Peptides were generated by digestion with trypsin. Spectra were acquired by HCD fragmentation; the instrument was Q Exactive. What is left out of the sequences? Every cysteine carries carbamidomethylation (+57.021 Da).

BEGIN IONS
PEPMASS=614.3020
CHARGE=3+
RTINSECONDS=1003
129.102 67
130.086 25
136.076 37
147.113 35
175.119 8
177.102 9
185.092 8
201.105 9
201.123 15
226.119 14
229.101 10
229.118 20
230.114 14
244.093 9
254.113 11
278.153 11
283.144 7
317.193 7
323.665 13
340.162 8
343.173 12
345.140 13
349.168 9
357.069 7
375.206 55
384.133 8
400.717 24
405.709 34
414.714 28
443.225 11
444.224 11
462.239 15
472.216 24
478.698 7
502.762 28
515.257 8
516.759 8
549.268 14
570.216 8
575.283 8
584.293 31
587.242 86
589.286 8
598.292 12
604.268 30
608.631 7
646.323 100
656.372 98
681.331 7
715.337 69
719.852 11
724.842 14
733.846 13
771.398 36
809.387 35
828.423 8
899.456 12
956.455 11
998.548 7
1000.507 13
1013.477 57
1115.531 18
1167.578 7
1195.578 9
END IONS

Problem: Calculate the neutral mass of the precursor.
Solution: Mass (neutral) 1839.884 Da, computed as (m/z − 1.00728) × 3.

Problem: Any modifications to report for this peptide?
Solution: Nope.

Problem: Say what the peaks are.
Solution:
147.113,y1 +K
278.153,y2 +M
375.206,y3 +P
462.239,y4 +S
549.268,y5 +S
646.323,y6 +P
323.665,y6(2+)
809.387,y7 +Y
956.455,y8 +F
1013.477,y9 +G
343.173,b3 +RGE
472.216,b4 +E
587.242,b5 +D
715.337,b6 +K
828.423,b7 +I
414.714,b7(2+)
443.225,b8(2+) +G
516.759,b9(2+) +F
1195.578,b10 +Y
598.292,b10(2+)
733.846,b13(2+) +PSS
129.102,y1-H2O
130.086,y1-NH3
444.224,y4-H2O
570.216,b5-NH3
349.168,b6-H2O(2+)
405.709,b7-H2O(2+)
589.286,b10-H2O(2+)
681.331,b12-H2O(2+)
724.842,b13-H2O(2+)
1167.578,a10
608.631,prec-NH3(3+)
185.092,internal PS
201.105,internal PM-CO
229.101,internal PM
136.076,Imm-Y

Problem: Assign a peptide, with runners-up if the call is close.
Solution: RGEEDKIGFYPSSPMK 0.99

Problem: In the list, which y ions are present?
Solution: y1, y2, y3, y4, y5, y6, y7, y8 and y9.

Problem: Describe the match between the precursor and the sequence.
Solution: By calculation the m/z is 614.3015, which means an error of +0.9 ppm.

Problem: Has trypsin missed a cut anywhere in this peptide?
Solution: After R1 and K6; 2 in total.